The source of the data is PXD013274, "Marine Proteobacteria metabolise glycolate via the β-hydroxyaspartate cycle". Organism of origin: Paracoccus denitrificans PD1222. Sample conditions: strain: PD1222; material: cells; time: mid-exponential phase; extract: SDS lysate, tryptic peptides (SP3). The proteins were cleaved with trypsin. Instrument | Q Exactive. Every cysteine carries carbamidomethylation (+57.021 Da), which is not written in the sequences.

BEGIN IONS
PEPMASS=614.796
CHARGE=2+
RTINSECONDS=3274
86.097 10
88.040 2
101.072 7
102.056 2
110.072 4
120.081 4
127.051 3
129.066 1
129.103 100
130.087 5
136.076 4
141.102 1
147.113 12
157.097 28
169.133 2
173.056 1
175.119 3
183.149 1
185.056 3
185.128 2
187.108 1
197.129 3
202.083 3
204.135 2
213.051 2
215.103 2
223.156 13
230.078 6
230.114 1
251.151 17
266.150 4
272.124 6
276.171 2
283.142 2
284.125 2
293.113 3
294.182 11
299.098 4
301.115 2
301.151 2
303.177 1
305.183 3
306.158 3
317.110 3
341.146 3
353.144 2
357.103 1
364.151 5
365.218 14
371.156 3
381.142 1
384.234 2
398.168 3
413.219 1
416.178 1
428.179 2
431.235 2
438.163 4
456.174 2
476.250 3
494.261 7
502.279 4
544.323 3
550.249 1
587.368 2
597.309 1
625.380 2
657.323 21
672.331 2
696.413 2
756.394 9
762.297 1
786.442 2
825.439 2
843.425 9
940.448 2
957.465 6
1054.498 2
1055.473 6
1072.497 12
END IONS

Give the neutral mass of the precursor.
That works out to 1227.577 Da: (m/z − 1.00728) × 2.

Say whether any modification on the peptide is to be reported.
Nope.

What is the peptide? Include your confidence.
#1 GVDNSVYEAFK 0.99

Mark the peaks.
88.040 is imm(D), 102.056 is imm(E), 120.081 is imm(F), 129.103 is a2, 130.087 is y1-NH3, 136.076 is imm(Y), 147.113 is y1, 157.097 is b2, 187.108 is int(SV), 202.083 is int(NS), 215.103 is int(VD), 230.078 is int(DN), 272.124 is b3, 276.171 is y2-H2O, 283.142 is int(NSV-H2O), 293.113 is int(YE), 294.182 is y2, 299.098 is int(DNS-H2O), 301.151 is int(NSV), 317.110 is int(DNS), 364.151 is int(YEA), 365.218 is y3, 416.178 is int(VDNS), 456.174 is b5-NH3, 476.250 is y4-H2O, 494.261 is y4, 657.323 is y5, 756.394 is y6, 843.425 is y7, 940.448 is y8-NH3, 957.465 is y8, 1055.473 is y9-NH3, 1072.497 is y9

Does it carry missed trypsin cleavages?
No, none.

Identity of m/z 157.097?
The ion b2 accounts for m/z 157.097: the first 2 residues (GV), charge 1+.

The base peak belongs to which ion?
The peak at m/z 129.103 is the ion a2, which here means the first 2 residues (GV), charge 1+, minus CO.

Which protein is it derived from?
Nucleoside-binding protein (Pden_0528, A1AZE6), residues 253 to 263.